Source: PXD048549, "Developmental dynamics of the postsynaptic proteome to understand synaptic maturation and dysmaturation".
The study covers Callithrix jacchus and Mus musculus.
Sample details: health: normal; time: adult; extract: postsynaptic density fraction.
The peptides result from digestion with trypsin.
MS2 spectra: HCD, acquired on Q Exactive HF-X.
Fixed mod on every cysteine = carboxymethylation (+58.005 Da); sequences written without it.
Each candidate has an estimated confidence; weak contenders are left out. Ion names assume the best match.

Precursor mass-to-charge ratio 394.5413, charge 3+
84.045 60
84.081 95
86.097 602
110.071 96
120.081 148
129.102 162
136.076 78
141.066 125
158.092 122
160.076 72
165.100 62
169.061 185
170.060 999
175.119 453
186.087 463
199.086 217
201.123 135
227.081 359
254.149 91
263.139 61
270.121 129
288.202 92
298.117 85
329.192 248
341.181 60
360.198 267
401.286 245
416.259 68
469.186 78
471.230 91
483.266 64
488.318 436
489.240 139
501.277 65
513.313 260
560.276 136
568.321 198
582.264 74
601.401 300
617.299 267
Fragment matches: Imm-L/I at 86.097, y1 at 175.119, y3 at 329.192, y1-17 at 158.092, Imm-H at 110.071, b4 at 469.186, b5 at 582.264, y5 at 501.277, y5-18 at 483.266, y3^2+ at 165.100
Best candidate: GCHLLVATPGR
Estimated probability: 99%
Other contenders: none close
Matched intensity: 24%; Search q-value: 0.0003; Precursor neutral mass: 1180.602 Da; Stretches of unproven order: G1-L4, A7-T8, P9-G10